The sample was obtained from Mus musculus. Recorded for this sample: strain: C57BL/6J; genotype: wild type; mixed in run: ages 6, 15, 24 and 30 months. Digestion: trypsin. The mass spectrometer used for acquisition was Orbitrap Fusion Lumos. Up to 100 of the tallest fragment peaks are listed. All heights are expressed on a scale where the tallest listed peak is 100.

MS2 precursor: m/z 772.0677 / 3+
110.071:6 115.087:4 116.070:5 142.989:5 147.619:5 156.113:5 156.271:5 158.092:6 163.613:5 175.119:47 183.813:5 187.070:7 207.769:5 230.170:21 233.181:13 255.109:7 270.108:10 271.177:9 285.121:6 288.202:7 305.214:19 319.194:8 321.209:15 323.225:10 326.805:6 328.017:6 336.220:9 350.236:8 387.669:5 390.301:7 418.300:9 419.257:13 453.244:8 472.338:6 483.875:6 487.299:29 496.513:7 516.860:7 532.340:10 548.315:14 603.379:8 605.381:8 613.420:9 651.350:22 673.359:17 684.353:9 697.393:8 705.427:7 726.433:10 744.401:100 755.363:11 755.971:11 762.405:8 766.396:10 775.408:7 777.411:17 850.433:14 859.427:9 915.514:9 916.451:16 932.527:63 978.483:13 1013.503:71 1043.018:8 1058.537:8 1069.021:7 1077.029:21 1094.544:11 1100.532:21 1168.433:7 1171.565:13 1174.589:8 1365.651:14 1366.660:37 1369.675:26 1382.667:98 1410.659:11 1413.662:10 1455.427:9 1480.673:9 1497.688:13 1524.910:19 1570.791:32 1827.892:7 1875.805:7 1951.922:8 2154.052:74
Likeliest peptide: (+304.21)-GWLRDPNASPGDAGEQAIR
Estimated probability: 99%
Modifications: a TMTpro tag on the N-terminus; Calculated mass: 2313.1786 Da; Precursor mass error: +1.1 ppm; Matched intensity: 51%; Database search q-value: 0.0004; From protein: Vinculin (Vcl, Q64727); Taxon: Mus musculus; Precursor neutral mass: 2313.181 Da; Residues whose order the peaks leave open: G1-W2, L3-R4, P6-N7, G14-E15
Fragment annotation: 158.09 -> y1-NH3 | 175.12 -> y1 | 187.07 -> DA internal | 270.11 -> PGD internal | 271.18 -> y2-NH3 | 288.20 -> y2 | 305.21 -> intact tag | 487.30 -> y4 | 548.32 -> b2 | 651.35 -> b9^2 | 673.36 -> y6 | 744.40 -> y7 | 766.40 -> precursor-NH3^3 | 859.43 -> y8 | 916.45 -> y9 | 932.53 -> b5 | 978.48 -> b16^2 | 1013.50 -> y10 | 1100.53 -> y11 | 1171.57 -> y12 | 1365.65 -> y14-NH3 | 1382.67 -> y14 | 1480.67 -> y15-NH3 | 1497.69 -> y15 | 1570.79 -> b12 | 1827.89 -> b15